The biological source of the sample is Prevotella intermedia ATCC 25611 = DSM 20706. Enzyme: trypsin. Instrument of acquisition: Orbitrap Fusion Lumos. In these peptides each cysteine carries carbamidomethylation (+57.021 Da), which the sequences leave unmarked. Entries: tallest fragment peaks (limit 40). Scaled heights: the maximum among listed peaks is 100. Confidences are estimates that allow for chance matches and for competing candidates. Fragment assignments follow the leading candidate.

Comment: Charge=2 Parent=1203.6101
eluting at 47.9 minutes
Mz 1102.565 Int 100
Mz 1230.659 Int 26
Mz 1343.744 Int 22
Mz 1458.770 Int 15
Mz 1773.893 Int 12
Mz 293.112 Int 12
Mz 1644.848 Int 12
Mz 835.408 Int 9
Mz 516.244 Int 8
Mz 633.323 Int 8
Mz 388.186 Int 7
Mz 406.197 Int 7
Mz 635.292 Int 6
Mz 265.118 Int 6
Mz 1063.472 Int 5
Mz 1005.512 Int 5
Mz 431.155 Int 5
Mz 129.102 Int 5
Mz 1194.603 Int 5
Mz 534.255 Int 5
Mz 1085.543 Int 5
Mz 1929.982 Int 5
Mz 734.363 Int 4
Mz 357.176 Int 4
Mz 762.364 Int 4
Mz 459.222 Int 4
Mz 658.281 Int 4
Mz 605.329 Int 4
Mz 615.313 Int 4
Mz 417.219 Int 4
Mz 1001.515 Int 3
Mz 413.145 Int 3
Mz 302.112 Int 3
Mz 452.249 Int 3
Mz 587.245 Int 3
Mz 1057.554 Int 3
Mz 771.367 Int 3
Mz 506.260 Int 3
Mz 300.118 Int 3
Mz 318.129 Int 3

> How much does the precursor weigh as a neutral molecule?
2405.206 Da, from (m/z − 1.00728) × 2.

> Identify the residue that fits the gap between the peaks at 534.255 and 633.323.
Here the gap is 99.068, a match for valine (V) with its residue mass of 99.068.

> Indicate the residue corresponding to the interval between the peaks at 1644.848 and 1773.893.
The spacing of 129.045 matches glutamate (E), whose residue mass is 129.043.

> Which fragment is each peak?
[(265.12, "a2"), (293.11, "b2"), (302.11, "int(WD)"), (357.18, "int(AGVE)"), (388.19, "b3-H2O"), (406.20, "b3"), (413.15, "int(EWD-H2O)"), (417.22, "y4"), (431.16, "int(EWD)"), (459.22, "b4-H2O"), (506.26, "a5"), (516.24, "b5-H2O"), (534.26, "b5"), (605.33, "a6"), (615.31, "b6-H2O"), (633.32, "b6"), (635.29, "y6"), (734.36, "y7"), (762.36, "b7"), (835.41, "y8"), (1005.51, "y10"), (1057.55, "y20++"), (1063.47, "b9"), (1085.54, "y11-NH3"), (1102.57, "y11"), (1194.60, "p-H2O++"), (1230.66, "y12"), (1343.74, "y13"), (1458.77, "y14"), (1644.85, "y15"), (1773.89, "y16"), (1929.98, "y18")]

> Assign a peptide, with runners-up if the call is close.
EYLAGVEWDIKPGITVSMGGQR
Posterior probability: 99%
Other contenders: n/a

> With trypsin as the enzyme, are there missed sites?
The peptide contains none.

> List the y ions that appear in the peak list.
y4, y6, y7, y8, y10, y11, y12, y13, y14, y15, y16, y18 and y20.

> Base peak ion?
You are looking at y11 at m/z 1102.565, which corresponds to the last 11 residues (PGITVSMGGQR), charge 1+.

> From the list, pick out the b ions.
b2, b3, b5, b6, b7 and b9.